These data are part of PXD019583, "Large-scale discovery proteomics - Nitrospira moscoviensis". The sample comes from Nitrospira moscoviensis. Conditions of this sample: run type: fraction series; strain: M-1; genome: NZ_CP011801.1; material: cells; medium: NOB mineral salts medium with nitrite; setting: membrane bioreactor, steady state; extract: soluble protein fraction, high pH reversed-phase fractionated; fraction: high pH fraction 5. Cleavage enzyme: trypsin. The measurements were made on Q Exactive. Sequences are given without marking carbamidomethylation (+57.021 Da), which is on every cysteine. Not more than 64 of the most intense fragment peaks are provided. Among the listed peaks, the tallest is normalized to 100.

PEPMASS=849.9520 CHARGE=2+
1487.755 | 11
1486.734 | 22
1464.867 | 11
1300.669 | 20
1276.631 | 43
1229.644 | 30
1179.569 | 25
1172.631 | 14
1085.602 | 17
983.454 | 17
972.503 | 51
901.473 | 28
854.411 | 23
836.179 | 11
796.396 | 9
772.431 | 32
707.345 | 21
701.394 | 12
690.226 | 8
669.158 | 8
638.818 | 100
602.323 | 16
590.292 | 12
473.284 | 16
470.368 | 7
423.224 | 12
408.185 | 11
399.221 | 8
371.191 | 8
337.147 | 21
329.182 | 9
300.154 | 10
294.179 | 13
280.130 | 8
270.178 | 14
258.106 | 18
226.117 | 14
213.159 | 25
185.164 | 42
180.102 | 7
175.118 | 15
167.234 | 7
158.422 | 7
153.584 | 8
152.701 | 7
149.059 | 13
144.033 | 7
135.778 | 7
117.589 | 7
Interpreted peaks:
- y1 +R, 175.118
- y4 +AVQ, 473.284
- y5 +E, 602.323
- y6 +V, 701.394
- y7 +A, 772.431
- y8 +E, 901.473
- y9 +A, 972.503
- y10 +I, 1085.602
- y11 +S, 1172.631
- y12 +G, 1229.644
- y13 +A, 1300.669
- y15 +GE, 1486.734
- b2 +VI, 213.159
- b3 +G, 270.178
- b4 +E, 399.221
- a2, 185.164
- int GEA, 258.106
- int IGE, 300.154
- int AGSI, 329.182
- int IGEA, 371.191
Proposed peptide: VIGEAGSIAEAVEAVQR
Certainty: 99%
Other possibilities: -
Mods: none
Chemical formula: C72H123N21O26
Monoisotopic mass: 1697.8948 Da
Share of listed intensity explained: 47%
Backbone bonds with an ion: 13 of 16
Species: Nitrospira moscoviensis
Neutral mass: 1697.889 Da
Stretches of unproven order: V1-I2, A14-Q16